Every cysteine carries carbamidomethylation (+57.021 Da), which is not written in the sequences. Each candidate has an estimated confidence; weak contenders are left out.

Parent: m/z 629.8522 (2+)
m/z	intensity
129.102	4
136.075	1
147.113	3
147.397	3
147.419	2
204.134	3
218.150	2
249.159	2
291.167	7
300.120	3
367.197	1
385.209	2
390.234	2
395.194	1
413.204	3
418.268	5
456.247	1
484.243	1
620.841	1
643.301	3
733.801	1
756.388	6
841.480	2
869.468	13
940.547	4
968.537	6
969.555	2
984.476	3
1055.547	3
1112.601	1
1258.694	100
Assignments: 147.113 (y1 +K), 204.134 (y2 +G), 291.167 (y3 +S), 390.234 (y4 +V), 643.301 (b5), 756.388 (b6 +L), 869.468 (b7 +I), 968.537 (b8 +V), 1112.601 (b10 +SG), 129.102 (y1-H2O), 841.480 (a7), 940.547 (a8), 620.841 (parent-H2O 2+), 1258.694 (parent)
Likeliest peptide: IREEDLIVSGK
Conf.: very strong, 99%
Alternatives: n/a
PTMs: none; Molecular formula: C54H95N15O19; Calculated mass: 1257.6929 Da; Mass error: -2.4 ppm; Backbone bonds with an ion: 6 of 10; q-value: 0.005; Order not shown by the fragments: I1-D5

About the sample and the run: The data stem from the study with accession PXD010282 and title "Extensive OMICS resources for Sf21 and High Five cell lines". The study covers Spodoptera frugiperda and Trichoplusia ni. Sample conditions: strain: High Five; material: cells; extract: tryptic peptides, high pH reversed-phase prefractionated; method: MaxQuant Andromeda peak list, HCD FTMS. The proteins had been digested by trypsin. Charge deconvolution was applied to those fragments whose charge was readable.